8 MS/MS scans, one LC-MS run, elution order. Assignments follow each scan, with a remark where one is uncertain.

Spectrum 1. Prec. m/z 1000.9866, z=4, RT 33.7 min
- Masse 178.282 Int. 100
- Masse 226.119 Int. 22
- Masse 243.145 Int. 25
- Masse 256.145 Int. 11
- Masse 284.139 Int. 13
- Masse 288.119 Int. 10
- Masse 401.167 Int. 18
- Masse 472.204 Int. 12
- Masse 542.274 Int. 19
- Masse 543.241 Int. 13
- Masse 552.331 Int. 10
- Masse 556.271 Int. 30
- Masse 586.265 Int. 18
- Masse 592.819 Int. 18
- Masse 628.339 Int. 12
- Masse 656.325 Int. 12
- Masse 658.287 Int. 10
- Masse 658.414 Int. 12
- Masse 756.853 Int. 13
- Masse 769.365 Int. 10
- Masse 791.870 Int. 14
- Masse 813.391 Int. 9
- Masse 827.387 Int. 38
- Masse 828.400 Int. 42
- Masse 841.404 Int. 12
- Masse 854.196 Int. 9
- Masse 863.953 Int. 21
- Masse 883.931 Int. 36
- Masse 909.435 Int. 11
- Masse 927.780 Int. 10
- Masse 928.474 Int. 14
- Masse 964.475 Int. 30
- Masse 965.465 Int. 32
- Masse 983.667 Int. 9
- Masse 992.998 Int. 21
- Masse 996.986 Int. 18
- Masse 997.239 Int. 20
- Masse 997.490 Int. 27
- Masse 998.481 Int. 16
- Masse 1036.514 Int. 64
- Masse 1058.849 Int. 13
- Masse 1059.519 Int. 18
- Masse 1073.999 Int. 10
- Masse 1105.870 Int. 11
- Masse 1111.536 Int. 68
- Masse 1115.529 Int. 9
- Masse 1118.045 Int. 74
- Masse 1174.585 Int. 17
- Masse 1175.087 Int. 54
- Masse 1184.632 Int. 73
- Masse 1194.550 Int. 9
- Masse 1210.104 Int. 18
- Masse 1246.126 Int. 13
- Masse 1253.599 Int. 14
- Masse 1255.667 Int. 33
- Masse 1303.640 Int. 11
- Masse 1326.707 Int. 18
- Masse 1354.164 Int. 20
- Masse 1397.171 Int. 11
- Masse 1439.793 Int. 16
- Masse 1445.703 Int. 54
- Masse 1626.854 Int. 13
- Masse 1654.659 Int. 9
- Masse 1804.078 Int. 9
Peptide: NKPGSIGC[+71.0371]PWPSTDAAIYSEETGELAAPYEHGEIIVK, probability 90%
Ion assignments: b2-NH3 226.119 | b2 243.145 | PW-CO internal 256.145 | PW internal 284.139 | TDA internal 288.119 | PSTD internal 401.167 | PSTDA internal 472.204 | PSTDAA internal 543.241 | b10++ 556.271 | PGSIGC[+71.0371] internal 586.265 | y10++ 592.819 | y11++ 628.339 | y6 658.414 | b15++ 791.870 | b16++ 827.387 | b8 828.400 | y16++ 863.953 | b17++ 883.931 | y17++ 928.474 | b18++ 965.465 | y18++ 992.998 | y19++ 1036.514 | b10 1111.536 | y20++ 1118.045 | y21++ 1174.585 | y10 1184.632 | y22++ 1210.104 | y35+++ 1253.599 | y11 1255.667 | y12 1326.707 | y26++ 1397.171 | y13 1439.793 | y27++ 1445.703

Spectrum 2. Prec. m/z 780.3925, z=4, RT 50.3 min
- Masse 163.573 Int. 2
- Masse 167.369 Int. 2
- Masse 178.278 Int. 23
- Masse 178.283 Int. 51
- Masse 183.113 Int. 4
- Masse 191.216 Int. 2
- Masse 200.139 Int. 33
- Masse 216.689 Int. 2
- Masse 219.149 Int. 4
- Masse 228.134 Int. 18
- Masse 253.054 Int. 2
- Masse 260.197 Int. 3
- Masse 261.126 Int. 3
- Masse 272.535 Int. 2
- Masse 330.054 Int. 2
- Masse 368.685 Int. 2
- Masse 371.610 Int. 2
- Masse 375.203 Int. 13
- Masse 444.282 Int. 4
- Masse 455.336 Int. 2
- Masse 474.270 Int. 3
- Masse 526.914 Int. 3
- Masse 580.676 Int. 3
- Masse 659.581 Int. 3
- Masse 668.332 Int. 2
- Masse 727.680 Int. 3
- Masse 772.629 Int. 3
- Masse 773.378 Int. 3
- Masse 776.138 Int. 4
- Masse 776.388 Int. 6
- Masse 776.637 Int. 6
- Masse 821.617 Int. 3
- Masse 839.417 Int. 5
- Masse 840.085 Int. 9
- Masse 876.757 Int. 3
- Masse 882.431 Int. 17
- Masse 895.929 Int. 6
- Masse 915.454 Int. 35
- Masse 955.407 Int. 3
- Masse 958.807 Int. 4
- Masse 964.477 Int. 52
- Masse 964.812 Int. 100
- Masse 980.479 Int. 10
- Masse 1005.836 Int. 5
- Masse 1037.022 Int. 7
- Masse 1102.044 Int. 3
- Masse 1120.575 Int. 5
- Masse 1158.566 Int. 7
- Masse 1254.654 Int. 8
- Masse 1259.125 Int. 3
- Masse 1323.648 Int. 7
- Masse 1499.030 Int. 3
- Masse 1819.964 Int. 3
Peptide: NLFVESLNEIGLSC[+71.0371]HHPGGAFYAFPSIK, probability 90%
Ion assignments: a2 200.139 | b2 228.134 | y2 260.197 | b3 375.203 | y4 444.282 | b4 474.270 | precursor-NH3++++ 776.138 | precursor-NH3++++ iso1 776.388 | precursor-NH3++++ iso2 776.637 | y23+++ 839.417 | y24+++ 882.431 | y25+++ 915.454 | y26+++ 964.477 | y26+++ iso1 964.812 | y18++ 980.479 | y19++ 1037.022 | y21++ 1158.566 | y12 1254.654

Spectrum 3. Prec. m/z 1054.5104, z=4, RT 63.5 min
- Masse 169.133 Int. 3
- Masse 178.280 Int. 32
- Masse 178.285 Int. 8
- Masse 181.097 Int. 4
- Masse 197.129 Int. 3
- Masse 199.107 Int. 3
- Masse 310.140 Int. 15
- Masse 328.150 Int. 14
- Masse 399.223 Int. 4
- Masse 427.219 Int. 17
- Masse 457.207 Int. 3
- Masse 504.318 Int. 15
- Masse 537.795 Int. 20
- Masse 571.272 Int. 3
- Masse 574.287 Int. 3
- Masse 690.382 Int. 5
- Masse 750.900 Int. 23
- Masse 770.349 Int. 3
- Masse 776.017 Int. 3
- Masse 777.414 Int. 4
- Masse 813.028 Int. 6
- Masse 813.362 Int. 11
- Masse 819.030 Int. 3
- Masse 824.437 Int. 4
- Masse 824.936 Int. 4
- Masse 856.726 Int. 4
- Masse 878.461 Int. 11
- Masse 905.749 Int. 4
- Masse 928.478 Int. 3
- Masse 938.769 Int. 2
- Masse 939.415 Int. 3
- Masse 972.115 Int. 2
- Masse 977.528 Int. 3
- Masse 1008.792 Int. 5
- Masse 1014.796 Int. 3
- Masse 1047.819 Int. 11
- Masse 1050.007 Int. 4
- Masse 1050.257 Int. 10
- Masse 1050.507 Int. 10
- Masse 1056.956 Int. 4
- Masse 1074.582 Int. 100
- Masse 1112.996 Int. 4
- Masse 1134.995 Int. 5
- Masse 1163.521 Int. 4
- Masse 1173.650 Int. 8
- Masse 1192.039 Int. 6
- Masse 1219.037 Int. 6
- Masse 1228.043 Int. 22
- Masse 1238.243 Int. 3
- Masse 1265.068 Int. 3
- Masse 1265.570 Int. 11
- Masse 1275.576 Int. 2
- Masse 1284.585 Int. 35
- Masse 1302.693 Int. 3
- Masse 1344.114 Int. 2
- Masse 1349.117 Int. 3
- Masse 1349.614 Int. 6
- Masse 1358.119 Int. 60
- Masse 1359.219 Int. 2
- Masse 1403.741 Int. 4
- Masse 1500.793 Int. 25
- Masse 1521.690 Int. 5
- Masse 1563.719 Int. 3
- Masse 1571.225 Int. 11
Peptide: SVPHTGSTGDGYEWAEAAGHTITELFPTEVPVTSGEPFIK, probability 90%
Ion assignments: VP-CO internal 169.133 | PT-H2O internal 181.097 | VP internal 197.129 | PT internal 199.107 | PTE-H2O internal 310.140 | PTE internal 328.150 | PTEV internal 427.219 | y4 504.318 | y10++ 537.795 | PVTSGE internal 571.272 | y6 690.382 | y14++ 750.900 | b23+++ 776.017 | y7 777.414 | b24+++ 819.030 | y15++ 824.437 | y15++ iso1 824.936 | b25+++ 856.726 | y8 878.461 | b26+++ 905.749 | b10 939.415 | y9 977.528 | b29+++ 1014.796 | b30+++ 1047.819 | precursor-H2O++++ 1050.007 | precursor-NH3++++ 1050.257 | precursor-NH3++++ iso1 1050.507 | y10 1074.582 | b22++ 1112.996 | b23++ 1163.521 | y11 1173.650 | b24-H2O++ 1219.037 | b24++ 1228.043 | b25-H2O++ 1275.576 | b25++ 1284.585 | y12 1302.693 | b26-H2O++ 1349.117 | b26-H2O++ iso1 1349.614 | b26++ 1358.119 | y13 1403.741 | y14 1500.793 | b29++ 1521.690 | b30++ 1571.225

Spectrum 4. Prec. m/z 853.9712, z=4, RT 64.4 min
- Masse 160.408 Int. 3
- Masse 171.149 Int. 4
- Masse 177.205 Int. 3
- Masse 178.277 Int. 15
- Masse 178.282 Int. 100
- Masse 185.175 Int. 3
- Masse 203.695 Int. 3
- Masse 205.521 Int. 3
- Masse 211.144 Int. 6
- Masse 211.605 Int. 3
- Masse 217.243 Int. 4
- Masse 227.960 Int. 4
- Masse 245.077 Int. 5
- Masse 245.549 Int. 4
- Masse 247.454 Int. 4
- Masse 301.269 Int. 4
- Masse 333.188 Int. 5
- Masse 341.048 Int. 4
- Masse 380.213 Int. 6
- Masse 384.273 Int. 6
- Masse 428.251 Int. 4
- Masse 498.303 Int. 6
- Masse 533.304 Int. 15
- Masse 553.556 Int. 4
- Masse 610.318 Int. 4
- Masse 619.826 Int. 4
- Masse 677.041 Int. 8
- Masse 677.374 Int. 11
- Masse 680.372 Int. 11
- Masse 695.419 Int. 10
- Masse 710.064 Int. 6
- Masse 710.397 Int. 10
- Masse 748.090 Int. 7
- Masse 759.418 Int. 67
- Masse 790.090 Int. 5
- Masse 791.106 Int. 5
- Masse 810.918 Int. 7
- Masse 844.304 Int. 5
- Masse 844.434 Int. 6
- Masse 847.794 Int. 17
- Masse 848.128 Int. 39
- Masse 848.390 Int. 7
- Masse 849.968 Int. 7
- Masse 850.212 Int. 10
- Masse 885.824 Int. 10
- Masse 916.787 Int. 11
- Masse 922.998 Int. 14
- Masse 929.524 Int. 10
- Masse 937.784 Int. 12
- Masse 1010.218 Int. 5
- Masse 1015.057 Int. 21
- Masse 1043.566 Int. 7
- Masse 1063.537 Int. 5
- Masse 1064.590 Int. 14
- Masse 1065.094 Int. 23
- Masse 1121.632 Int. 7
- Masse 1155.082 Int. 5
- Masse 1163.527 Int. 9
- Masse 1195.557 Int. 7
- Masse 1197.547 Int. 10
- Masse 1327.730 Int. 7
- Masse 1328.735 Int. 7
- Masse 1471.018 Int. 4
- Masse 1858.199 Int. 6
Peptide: VGNKVPLIAVGSIHSADDALAVIENGIPLVAM[Oxidation]GR, probability 60%
Ion assignments: y7++ 380.213 | b5 498.303 | b21+++ 677.041 | b21+++ iso1 677.374 | y7-CH4SO 695.419 | b22+++ 710.064 | b22+++ iso1 710.397 | y7 759.418 | b26+++ 847.794 | b26+++ iso1 848.128 | b19++ 922.998 | y9 929.524 | b21++ 1015.057 | y10 1043.566 | b22++ 1064.590 | b22++ iso1 1065.094 | b27++ 1327.730

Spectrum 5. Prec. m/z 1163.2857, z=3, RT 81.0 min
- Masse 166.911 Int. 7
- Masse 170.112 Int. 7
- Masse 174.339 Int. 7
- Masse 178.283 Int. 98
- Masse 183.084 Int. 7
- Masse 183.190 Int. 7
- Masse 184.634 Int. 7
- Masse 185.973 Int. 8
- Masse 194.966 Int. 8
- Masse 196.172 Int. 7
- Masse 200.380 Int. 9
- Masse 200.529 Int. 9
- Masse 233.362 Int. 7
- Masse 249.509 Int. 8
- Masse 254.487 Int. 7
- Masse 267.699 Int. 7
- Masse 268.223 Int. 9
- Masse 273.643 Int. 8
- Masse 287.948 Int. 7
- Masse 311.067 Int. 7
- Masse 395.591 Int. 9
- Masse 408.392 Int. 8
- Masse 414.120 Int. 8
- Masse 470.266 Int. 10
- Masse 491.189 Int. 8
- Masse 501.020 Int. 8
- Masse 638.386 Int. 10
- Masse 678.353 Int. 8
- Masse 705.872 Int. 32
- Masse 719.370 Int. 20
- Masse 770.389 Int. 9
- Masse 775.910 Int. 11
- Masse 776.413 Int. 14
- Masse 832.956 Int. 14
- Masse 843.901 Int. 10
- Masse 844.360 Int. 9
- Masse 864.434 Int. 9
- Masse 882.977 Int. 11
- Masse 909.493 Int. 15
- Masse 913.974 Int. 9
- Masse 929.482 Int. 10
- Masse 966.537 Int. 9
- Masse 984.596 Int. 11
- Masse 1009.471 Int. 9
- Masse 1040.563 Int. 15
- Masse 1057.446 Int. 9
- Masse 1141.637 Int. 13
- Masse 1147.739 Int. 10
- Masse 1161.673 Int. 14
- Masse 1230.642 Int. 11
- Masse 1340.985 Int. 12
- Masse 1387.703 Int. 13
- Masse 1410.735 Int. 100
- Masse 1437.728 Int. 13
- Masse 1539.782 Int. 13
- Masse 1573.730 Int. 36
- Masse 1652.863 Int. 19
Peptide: TTSGPAIERPGDLAAILTALEPGDVLFIDEIHR, probability 90%
Ion assignments: y12++ 705.872 | b15++ 719.370 | y13++ 770.389 | b16++ 775.910 | b16++ iso1 776.413 | b18++ 882.977 | b19-H2O++ 909.493 | y7 929.482 | y9 1141.637 | y12 1410.735 | b15 1437.728 | y13 1539.782 | y14 1652.863

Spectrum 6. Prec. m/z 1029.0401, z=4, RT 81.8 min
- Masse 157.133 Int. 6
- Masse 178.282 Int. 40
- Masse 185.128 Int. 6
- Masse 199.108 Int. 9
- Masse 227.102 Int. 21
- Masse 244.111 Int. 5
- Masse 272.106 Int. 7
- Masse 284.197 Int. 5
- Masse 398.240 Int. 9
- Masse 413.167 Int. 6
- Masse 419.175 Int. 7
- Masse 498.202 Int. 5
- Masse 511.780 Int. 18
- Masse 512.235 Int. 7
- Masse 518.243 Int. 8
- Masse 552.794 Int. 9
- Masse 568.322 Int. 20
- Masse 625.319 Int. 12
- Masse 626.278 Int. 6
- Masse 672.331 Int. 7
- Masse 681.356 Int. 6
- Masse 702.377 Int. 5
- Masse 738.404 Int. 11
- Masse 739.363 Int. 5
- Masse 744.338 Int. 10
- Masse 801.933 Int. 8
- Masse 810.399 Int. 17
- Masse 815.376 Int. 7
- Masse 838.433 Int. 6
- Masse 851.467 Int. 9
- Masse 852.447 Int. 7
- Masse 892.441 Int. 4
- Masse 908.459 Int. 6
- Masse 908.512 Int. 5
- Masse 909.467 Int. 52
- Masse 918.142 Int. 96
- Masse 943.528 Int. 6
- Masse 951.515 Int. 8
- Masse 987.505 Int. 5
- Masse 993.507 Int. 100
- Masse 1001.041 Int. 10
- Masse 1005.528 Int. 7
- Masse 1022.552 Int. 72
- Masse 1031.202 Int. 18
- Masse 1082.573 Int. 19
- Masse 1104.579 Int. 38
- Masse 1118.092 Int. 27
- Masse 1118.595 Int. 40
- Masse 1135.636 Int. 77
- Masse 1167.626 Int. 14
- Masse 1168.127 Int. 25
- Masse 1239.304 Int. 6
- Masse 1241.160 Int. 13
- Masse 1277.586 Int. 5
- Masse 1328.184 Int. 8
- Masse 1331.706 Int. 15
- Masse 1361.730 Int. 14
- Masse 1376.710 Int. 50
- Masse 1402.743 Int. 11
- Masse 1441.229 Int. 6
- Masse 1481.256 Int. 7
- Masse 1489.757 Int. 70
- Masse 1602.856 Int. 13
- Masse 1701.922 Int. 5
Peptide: AIVNPGEEVIIPEPC[+71.0371]FVAYDALVSLAGGIPVHVHTTADK, probability 90%
Ion assignments: a2 157.133 | b2 185.128 | PE-CO internal 199.108 | PE internal 227.102 | PC[+71.0371]-CO internal 244.111 | PC[+71.0371] internal 272.106 | b3 284.197 | b4 398.240 | PGEE internal 413.167 | PC[+71.0371]F internal 419.175 | PEPC[+71.0371] internal 498.202 | PGEEV internal 512.235 | y5-NH3 518.243 | y10++ 552.794 | PGEEVI internal 625.319 | y6 672.331 | b7 681.356 | PEPC[+71.0371]FV internal 744.338 | y16++ 801.933 | b8 810.399 | y17++ 851.467 | b9-NH3 892.441 | y8 908.459 | b9 909.467 | y26+++ 918.142 | y19++ 943.528 | y28+++ 993.507 | y20++ 1001.041 | b10-NH3 1005.528 | b10 1022.552 | y29+++ 1031.202 | y21++ 1082.573 | y10 1104.579 | y22++ 1118.092 | y22++ iso1 1118.595 | b11 1135.636 | y23++ 1167.626 | y23++ iso1 1168.127 | y35+++ 1239.304 | y24++ 1241.160 | y25++ 1328.184 | y13 1331.706 | b13 1361.730 | y26++ 1376.710 | y14 1402.743 | y27++ 1441.229 | y28-NH3++ 1481.256 | y28++ 1489.757 | y16 1602.856 | y17 1701.922

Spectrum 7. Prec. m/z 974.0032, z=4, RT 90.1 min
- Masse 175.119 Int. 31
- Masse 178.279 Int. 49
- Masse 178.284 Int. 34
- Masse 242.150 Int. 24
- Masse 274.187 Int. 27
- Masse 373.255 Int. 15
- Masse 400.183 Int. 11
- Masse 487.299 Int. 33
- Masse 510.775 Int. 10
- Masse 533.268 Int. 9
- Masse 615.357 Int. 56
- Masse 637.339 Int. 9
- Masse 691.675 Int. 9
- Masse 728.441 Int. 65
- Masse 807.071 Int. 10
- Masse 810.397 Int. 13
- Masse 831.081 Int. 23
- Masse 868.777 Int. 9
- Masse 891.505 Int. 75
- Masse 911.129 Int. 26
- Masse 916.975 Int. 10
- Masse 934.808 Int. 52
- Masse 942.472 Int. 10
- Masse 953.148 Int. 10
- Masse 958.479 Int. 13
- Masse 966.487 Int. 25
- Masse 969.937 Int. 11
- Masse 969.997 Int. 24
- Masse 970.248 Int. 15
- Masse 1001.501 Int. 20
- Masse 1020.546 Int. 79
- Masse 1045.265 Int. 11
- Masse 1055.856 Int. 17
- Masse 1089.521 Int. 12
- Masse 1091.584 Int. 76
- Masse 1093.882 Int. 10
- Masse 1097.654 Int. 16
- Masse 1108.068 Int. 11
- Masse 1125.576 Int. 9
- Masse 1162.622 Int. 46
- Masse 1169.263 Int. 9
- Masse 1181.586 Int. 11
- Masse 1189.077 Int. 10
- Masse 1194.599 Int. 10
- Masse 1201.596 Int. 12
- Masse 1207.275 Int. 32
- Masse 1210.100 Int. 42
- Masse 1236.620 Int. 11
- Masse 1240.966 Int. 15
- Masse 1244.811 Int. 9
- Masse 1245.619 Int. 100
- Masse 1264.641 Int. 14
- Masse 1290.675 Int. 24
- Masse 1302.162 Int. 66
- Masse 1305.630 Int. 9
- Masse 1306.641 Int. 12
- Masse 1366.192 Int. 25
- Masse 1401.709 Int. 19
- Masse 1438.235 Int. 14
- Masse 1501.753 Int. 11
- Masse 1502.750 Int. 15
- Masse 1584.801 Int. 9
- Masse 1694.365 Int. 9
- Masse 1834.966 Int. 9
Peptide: LSLPESVAHTLGDYVLHPSVMDGALQAAEYLQNVVR, probability 90%
Ion assignments: y1 175.119 | LQ internal 242.150 | y2 274.187 | y3 373.255 | QAAE internal 400.183 | y4 487.299 | y8++ 510.775 | y5 615.357 | y6 728.441 | b23+++ 807.071 | y7 891.505 | b26+++ 911.129 | b17++ 916.975 | b27+++ 934.808 | b28+++ 958.479 | b29+++ 1001.501 | y8 1020.546 | b30+++ 1055.856 | y9 1091.584 | y10 1162.622 | b22++ 1181.586 | b34+++ 1207.275 | b23++ 1210.100 | b24-H2O++ 1236.620 | b24++ 1245.619 | y11 1290.675 | b25++ 1302.162 | b26++ 1366.192 | b27++ 1401.709 | b29++ 1501.753

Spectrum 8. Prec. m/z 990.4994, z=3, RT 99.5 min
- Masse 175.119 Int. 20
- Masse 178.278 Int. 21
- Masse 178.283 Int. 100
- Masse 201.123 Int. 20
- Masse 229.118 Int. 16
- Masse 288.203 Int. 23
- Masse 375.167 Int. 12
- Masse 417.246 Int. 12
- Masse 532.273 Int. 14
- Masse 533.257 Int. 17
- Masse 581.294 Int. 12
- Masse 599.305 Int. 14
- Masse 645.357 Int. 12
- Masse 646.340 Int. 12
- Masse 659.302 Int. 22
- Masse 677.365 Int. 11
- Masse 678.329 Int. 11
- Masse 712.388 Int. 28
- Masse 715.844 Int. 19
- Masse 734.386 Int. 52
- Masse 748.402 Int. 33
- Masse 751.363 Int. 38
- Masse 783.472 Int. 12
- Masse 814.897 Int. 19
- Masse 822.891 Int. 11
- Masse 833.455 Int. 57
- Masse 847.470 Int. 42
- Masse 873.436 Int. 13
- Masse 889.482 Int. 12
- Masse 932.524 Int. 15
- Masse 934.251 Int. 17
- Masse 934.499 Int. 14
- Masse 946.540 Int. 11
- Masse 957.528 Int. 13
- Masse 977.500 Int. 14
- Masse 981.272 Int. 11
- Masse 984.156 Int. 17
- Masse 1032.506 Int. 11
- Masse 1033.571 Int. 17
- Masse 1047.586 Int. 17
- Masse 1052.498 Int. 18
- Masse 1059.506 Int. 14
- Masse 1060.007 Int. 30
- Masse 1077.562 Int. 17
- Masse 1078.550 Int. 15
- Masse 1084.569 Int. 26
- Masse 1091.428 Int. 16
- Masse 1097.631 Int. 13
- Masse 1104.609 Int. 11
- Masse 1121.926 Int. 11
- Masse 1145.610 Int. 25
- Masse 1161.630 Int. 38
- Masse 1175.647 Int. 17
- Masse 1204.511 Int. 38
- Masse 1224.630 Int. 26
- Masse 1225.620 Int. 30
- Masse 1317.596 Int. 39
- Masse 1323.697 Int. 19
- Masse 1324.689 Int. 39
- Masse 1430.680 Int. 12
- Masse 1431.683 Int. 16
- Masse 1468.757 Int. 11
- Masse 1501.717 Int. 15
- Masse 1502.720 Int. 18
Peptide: EQDLLLSC[+71.0371]GETISSVVFTSMLLDNGVK, probability 90%
Ion assignments: y4 417.246 | y5 532.273 | b5-H2O 581.294 | b5 599.305 | y6 645.357 | b6 712.388 | y8 889.482 | y10 1077.562 | y11 1224.630 | y12 1323.697

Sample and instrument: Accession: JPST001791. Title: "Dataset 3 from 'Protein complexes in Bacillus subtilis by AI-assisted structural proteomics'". The sample was prepared from Bacillus subtilis subsp. subtilis str. 168. In-cell crosslinking mass spectrometry with the cleavable crosslinker DSSO was used to map protein-protein interactions in Bacillus subtilis. For this dataset the soluble proteome of crosslinked cells was separated by protein size exclusion chromatography into pools, each digested, with crosslinked peptides enriched and fractionated by cation exchange and peptide size exclusion chromatography before LC-MS; results were used to validate AlphaFold-Multimer models. Proteins were subjected to digestion with trypsin. Mass spectrometer used: Orbitrap Fusion Lumos.